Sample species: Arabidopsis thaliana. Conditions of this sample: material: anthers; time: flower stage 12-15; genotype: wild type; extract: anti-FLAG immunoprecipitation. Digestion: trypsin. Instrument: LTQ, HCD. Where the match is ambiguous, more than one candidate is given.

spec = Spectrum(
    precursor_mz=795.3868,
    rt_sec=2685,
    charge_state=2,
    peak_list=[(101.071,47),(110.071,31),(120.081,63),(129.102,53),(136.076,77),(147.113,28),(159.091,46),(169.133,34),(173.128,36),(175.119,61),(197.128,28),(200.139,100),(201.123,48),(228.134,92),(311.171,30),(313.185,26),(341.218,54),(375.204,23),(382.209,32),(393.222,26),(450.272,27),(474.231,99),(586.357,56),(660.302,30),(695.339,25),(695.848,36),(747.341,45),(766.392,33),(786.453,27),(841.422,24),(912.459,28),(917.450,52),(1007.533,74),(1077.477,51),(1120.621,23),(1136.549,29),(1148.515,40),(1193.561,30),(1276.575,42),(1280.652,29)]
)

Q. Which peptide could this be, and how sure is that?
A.
1. LSIGAAC[Carbamidomethyl]GLSWPSDR (confidence 99%)

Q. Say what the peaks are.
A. 474.231 -> y4 | 175.119 -> y1 | 917.450 -> y8 | 1077.477 -> y9 | 201.123 -> b2 | 159.091 -> W immonium | 747.341 -> y6 | 1276.575 -> y12 | 1148.515 -> y10 | 173.128 -> a2 | 912.459 -> b10-H2O | 313.185 -> internal-IGAA | 695.339 -> y13^2

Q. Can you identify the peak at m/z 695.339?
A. m/z 695.339 represents y13^2, namely the last 13 residues (IGAACGLSWPSDR), charge 2+.

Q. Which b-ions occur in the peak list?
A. b2.